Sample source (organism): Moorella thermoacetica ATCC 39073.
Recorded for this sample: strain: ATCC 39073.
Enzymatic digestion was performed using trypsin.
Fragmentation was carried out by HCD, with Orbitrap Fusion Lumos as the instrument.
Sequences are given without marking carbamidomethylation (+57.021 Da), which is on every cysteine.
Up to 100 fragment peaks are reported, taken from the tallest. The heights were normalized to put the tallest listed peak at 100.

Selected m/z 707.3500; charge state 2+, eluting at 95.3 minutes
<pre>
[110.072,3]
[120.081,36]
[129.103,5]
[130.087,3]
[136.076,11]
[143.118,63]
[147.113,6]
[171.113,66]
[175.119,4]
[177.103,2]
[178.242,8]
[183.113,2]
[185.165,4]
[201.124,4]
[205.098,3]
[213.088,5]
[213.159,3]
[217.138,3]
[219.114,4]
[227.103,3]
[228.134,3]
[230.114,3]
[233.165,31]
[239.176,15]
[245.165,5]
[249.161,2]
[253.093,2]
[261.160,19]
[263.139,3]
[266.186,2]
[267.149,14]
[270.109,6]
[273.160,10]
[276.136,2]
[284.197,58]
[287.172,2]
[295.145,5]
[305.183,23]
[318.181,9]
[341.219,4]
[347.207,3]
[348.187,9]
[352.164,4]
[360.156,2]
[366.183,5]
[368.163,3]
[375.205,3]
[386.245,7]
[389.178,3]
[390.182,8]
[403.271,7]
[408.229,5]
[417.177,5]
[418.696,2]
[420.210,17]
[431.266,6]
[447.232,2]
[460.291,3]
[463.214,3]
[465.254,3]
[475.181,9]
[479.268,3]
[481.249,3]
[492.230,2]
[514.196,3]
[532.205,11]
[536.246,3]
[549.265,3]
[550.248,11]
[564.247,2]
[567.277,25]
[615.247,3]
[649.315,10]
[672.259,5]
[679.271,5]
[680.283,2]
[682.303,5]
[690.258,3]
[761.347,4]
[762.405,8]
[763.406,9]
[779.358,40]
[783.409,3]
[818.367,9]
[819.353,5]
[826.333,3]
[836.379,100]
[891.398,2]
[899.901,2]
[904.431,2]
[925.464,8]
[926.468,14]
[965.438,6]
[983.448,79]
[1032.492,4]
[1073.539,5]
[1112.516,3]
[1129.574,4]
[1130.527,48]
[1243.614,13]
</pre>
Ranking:
1. AVLFFGPDFDGTK (prob. 0.90)
Modified residues: none; Formula: C68H96N14O19; Precursor mass error: -8.6 ppm; Neutral mass: 1412.685 Da
Peak identities: {"immonium F": 120.081, "y1-H2O": 129.103, "y1-NH3": 130.087, "a2": 143.118, "y1": 147.113, "b2": 171.113, "int. FG-CO": 177.103, "int. VL-CO": 185.165, "int. FG": 205.098, "int. PD": 213.088, "int. VL": 213.159, "int. LF-CO": 233.165, "int. LF": 261.160, "b3-H2O": 266.186, "int. FF-CO": 267.149, "int. GPD": 270.109, "b3": 284.197, "y3-H2O": 287.172, "int. FF": 295.145, "y3": 305.183, "int. FFG": 352.164, "int. PDF": 360.156, "y7²⁺": 390.182, "a4": 403.271, "int. LFF": 408.229, "int. FGPD": 417.177, "y8²⁺": 418.696, "y4": 420.210, "b4": 431.266, "int. LFFG": 465.254, "int. PDFD": 475.181, "y9²⁺": 492.230, "int. PDFDG": 532.205, "y5-H2O": 549.265, "y5-NH3": 550.248, "y5": 567.277, "y6": 682.303, "y7-H2O": 761.347, "y7": 779.358, "y8-H2O": 818.367, "y8-NH3": 819.353, "y8": 836.379, "y9-H2O": 965.438, "y9": 983.448, "y10-H2O": 1112.516, "y10": 1130.527}